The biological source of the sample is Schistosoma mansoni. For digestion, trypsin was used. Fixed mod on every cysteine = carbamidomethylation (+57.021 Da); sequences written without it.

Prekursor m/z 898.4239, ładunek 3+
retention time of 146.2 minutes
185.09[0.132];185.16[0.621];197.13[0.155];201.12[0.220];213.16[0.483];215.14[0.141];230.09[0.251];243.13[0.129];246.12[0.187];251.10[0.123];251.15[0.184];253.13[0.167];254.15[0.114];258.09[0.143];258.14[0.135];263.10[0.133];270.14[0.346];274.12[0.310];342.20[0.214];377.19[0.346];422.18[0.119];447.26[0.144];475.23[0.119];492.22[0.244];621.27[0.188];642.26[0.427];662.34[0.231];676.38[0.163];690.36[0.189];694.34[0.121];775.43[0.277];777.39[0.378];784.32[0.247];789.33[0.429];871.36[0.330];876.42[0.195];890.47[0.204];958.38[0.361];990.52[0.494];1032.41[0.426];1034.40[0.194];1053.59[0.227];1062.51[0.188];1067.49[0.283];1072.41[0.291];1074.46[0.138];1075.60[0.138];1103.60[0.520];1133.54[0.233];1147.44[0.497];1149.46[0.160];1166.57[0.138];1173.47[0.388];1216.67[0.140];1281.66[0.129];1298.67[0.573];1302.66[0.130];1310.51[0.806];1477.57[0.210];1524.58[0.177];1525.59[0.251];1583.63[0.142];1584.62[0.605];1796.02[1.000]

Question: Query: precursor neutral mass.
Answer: M = (m/z − 1.00728) × 3 = 2692.250 Da.

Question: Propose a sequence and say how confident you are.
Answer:
1. AGWPLHISAGLIGSCTNSSYEDMAR (0.99)

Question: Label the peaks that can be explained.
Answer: 258.14 -> internal IGS; 377.19 -> y3; 492.22 -> y4; 621.27 -> y5; 662.34 -> b6; 775.43 -> b7; 784.32 -> y6; 871.36 -> y7; 958.38 -> y8; 990.52 -> b10; 1075.60 -> a11; 1103.60 -> b11; 1173.47 -> y10; 1216.67 -> b12; 1477.57 -> y13